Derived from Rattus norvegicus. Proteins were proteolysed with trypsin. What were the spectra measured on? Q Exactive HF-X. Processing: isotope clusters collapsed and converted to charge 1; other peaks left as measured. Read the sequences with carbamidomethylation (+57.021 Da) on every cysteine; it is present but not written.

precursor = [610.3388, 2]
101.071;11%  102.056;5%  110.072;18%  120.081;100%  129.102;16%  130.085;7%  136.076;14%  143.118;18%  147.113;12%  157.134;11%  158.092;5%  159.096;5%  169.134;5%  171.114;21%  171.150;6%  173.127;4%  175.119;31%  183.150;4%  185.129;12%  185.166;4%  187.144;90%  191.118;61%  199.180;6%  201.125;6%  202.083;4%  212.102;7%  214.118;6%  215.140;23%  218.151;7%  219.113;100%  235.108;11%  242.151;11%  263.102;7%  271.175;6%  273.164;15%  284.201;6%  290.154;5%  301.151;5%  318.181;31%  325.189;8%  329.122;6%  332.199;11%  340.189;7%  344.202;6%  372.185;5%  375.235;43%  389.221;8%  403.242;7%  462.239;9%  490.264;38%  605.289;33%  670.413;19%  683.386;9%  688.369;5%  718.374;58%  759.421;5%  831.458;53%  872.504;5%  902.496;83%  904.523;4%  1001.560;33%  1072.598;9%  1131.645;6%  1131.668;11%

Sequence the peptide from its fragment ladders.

The 2+ precursor at m/z 610.3388 corresponds to a neutral mass of 1218.663 Da.

y series, read from the C-terminus, beginning at water plus a proton (19.018):
y1 175.119: +156.101 = R
y3 375.235: +200.116 = a mass that would fit L/I + S, or T + V
y4 490.264: +115.029 = D
y5 605.289: +115.025 = D
y6 718.374: +113.085 = L/I
y7 831.458: +113.084 = L/I
y8 902.496: +71.038 = A
y9 1001.560: +99.064 = V
y10 1072.598: +71.038 = A
Delta (MH+ - last y): 147.07 = F

Series: b; read from: N-terminus; start: a proton (1.007):
b2 219.113: +218.106 = a mass that would fit A + F
b3 318.181: +99.068 = V
b4 389.221: +71.040 = A

Result: FAVALLDD[200.116 Da]R, incomplete where a mass is shown. I and L are not distinguished.

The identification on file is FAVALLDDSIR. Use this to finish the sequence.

- SI: calculated 200.116, observed 200.116
Calculated mass 1218.661 Da; observed 1218.663 Da.

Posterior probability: 0.99
Explained peaks: imm(F) at 120.081; internal AV-CO at 143.118; internal AL-CO at 157.134; y1-NH3 at 158.092; internal AV at 171.114; internal SI-CO at 173.127; y1 at 175.119; internal AL at 185.129; a2 at 191.118; internal SI at 201.125; b2 at 219.113; internal AVA at 242.151; y2-NH3 at 271.175; b3 at 318.181; y3 at 375.235; b4 at 389.221; y4 at 490.264; y5 at 605.289; y6 at 718.374; y7 at 831.458; y8 at 902.496; y9 at 1001.560; y10 at 1072.598